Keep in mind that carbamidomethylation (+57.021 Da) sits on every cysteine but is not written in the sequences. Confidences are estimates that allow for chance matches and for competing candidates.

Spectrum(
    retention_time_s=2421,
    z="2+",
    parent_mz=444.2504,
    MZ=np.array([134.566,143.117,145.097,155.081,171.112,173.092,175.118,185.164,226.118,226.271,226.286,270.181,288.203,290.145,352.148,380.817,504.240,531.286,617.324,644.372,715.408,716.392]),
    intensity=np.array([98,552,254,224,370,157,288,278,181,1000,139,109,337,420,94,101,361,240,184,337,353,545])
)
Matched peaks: y1 = 175.118; y2 = 288.203; y4 = 531.286; y5 = 644.372; y6 = 715.408; b2 = 173.092; b2-H2O = 155.081; b3-H2O = 226.118; a2 = 145.097
ID: ATALQDIR
How sure: 0.99
Alternatives: nothing close
Formula: C37H66N12O13
Calculated monoisotopic mass: 886.4872 Da
Backbone bonds with an ion: 5 of 7
Source protein: phosphoribosylformylglycinamidine synthase (CHLRE_08g364800v5, A8J3Y6)
Protein's organism: Chlamydomonas reinhardtii
Residues the ladder does not order: A1-T2, Q5-D6

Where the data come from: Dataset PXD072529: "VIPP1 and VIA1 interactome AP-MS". The study covers Synechocystis sp. PCC 6803 and Chlamydomonas reinhardtii. Conditions of this sample: extract: co-immunoprecipitation eluate, in-gel trypsin digest. Digested with trypsin. Fragmentation method: HCD.